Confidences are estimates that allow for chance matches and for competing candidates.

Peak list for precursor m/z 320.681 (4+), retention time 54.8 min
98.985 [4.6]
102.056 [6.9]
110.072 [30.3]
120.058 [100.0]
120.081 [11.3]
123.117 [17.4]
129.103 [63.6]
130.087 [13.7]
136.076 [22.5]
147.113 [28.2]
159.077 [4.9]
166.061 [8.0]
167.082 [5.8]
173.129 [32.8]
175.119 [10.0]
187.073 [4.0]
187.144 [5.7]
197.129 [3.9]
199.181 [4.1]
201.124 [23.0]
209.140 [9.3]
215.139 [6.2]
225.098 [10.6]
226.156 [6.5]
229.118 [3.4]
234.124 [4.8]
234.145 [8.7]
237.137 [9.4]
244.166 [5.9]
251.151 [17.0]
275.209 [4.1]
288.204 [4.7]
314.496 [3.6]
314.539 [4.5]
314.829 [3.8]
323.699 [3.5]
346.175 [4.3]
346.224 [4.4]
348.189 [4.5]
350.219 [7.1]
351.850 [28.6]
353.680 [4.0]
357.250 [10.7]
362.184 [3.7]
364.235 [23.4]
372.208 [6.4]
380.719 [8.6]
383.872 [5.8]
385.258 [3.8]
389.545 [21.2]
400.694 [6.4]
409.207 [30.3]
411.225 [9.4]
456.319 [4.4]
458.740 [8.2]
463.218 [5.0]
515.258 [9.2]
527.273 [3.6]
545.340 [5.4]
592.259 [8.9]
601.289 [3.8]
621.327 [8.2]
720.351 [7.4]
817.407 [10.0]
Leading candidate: LIHVPKEDNSK [99%]
Modified residues: none | Calculated monoisotopic mass: 1278.6932 Da | Protein: ATP-dependent RNA helicase MSS116, mitochondrial (MSS116, P15424) | Position in protein: 90-100
Interpreted peaks: Imm-E 102.056 | Imm-H 110.072 | y1-H2O 129.103 | y1-NH3 130.087 | y1 147.113 | a2 199.181 | y2 234.145 | b3-H2O 346.224 | y3 348.189 | internal IHV 350.219 | y9 3+ 351.850 | b3 364.235 | y10 3+ 389.545 | y7-NH3 2+ 400.694 | y7 2+ 409.207 | y8 2+ 458.740 | y4 463.218 | y9 2+ 527.273 | y5 592.259 | y6 720.351 | y7 817.407

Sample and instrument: organism=Saccharomyces cerevisiae. Experimental condition: treatment: anti-FLAG pull-down (bait Xrn1-FLAG); extract: SDS-PAGE in-gel tryptic digest. Proteins were cut into peptides with trypsin. Acquisition: HCD on Q Exactive.